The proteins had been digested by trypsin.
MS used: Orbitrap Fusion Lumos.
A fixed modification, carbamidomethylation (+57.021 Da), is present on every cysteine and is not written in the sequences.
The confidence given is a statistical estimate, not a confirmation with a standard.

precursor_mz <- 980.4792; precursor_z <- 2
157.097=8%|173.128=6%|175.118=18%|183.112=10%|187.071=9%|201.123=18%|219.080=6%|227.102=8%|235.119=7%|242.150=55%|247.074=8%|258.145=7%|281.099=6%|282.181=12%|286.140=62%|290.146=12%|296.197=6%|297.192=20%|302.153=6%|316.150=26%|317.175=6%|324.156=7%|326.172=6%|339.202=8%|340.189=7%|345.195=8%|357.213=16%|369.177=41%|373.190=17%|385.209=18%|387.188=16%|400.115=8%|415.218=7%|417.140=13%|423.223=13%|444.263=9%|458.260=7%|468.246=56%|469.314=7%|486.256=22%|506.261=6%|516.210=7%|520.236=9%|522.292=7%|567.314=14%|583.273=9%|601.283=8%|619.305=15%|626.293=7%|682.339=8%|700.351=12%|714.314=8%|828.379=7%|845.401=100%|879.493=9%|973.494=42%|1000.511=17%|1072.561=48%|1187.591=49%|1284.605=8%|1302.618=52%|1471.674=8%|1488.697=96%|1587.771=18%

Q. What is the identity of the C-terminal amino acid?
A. R, that is, arginine.

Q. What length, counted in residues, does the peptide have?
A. 17 amino acid residues.

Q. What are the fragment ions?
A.
mz,ion
173.128,int VT-CO
175.118,y1
183.112,int VT-H2O
201.123,int VT
227.102,int PE
242.150,b3
290.146,y2
302.153,int GLM
326.172,int PEV
345.195,a4
373.190,b4
417.140,int WDD
516.210,int VWDD
520.236,y4
619.305,y5
828.379,y7-NH3
845.401,y7
973.494,y8
1072.561,y9
1187.591,y10
1284.605,y11-H2O
1302.618,y11
1471.674,y12-NH3
1488.697,y12
1587.771,y13

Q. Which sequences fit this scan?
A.
#1 AGLMVWDDVKPEVTEDR (prob. 99%)

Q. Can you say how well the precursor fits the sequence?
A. m/z calculated: 980.4777. Resulting error: +1.6 ppm.

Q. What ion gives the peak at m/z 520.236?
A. The peak at m/z 520.236 is the ion y4, which here means the last 4 residues (TEDR), charge 1+.